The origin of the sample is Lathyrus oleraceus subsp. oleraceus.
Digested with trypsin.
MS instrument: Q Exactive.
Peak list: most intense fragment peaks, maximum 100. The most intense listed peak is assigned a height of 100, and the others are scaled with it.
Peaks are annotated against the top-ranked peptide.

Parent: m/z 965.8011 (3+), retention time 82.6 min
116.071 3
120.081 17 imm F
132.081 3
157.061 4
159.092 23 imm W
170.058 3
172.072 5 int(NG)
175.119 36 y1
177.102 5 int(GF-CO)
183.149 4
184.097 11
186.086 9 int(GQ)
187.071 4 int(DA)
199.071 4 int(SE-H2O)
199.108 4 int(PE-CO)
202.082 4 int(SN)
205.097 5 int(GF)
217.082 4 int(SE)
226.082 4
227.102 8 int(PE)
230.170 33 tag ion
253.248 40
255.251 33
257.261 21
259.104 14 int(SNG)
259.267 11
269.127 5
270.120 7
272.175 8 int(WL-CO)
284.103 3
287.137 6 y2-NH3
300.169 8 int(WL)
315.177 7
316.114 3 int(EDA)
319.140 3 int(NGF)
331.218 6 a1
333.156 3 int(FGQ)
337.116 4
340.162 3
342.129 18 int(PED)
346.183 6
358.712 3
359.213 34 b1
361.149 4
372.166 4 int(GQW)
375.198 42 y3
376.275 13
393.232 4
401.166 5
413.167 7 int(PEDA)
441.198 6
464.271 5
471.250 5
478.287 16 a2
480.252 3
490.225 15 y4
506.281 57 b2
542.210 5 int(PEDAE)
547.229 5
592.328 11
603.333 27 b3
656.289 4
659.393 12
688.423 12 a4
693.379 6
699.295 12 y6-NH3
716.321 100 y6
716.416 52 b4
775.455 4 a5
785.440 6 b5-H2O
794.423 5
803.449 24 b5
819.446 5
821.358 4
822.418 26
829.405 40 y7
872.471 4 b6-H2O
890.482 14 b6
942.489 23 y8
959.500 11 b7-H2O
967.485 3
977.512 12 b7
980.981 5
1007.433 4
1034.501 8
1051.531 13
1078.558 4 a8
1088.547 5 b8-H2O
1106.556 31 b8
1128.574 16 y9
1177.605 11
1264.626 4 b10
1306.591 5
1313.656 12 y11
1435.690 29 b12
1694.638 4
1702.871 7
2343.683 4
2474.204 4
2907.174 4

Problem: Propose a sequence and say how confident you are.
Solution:
1. [TMT6plex]-EFPISSSEASNGFGQWLLPEDAER [highly likely]